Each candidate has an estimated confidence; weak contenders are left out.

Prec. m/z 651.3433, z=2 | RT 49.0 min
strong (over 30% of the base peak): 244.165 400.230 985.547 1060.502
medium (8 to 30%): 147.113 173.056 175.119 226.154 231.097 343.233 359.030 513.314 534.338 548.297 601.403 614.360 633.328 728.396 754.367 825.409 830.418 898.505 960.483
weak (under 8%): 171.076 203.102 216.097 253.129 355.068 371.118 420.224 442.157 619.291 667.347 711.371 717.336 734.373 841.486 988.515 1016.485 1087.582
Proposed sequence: TSQSGLNTLPQR [confident, 99%]
Mods: none | Mass error: -1.1 ppm | Intensity explained: 33% | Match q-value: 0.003 | Protein match: Aurora kinase B (Aurkb, O55099) | Measured neutral mass: 1300.672 Da
Explained peaks:
ion	m/z
b2-H2O	171.08
y1	175.12
y3	400.23
y4	513.31
y10-H2O^2	548.30
y5	614.36
y6-NH3	711.37
y6	728.40
y7	841.49
y8	898.51
y9	985.55

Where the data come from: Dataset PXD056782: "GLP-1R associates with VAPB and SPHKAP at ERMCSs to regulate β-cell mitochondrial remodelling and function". Derived from Rattus norvegicus. The sample: material: beta cell line (insulinoma cells); extract: anti-FLAG co-immunoprecipitate, on-bead tryptic digest. Enzymatic digestion was performed using trypsin. Tandem mass spectra were obtained on Q Exactive by means of HCD fragmentation.